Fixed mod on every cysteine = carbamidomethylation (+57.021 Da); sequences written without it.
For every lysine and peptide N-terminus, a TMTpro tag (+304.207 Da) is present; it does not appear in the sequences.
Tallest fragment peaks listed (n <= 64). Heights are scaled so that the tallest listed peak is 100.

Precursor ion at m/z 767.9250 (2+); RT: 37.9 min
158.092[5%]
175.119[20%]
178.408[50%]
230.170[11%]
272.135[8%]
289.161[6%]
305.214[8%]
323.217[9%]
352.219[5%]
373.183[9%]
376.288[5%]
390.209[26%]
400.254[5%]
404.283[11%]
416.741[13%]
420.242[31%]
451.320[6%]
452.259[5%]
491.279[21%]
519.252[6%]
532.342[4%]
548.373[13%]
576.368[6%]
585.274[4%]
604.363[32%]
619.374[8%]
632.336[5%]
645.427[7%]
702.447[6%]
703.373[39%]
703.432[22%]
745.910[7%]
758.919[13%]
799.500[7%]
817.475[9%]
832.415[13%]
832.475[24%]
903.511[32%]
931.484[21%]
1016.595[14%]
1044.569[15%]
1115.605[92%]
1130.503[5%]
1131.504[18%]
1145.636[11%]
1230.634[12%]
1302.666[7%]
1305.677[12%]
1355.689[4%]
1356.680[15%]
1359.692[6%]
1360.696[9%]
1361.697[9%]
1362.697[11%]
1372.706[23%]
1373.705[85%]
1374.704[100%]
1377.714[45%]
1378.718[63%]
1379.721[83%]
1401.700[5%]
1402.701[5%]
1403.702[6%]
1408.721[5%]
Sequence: DAIVEALETNR 99%
Elemental formula: C59[13C]7H112N16[15N]2O23
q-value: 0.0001
From protein: SNF-related serine/threonine-protein kinase (SNRK, Q9NRH2)
Protein's organism: Homo sapiens
Order taken from the database: none
Matched peaks:
y10	1115.605
y6	703.373
b6	903.511
b3	604.363
b1	420.242
y3	390.209
b5	832.475
b4	703.432
y8	931.484
b2	491.279
y1	175.119
y9	1044.569
b7	1016.595
parent-H2O++	758.919
y7	832.415
b8	1145.636
y3-NH3	373.183
y2-NH3	272.135
intact tag	305.214
a3	576.368
y4	519.252
y2	289.161
y5	632.336
y1-NH3	158.092

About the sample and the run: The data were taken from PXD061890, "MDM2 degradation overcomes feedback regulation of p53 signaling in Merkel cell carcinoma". The sample comes from Homo sapiens. Proteolytic enzyme: trypsin. Instrument: Orbitrap Fusion Lumos, HCD.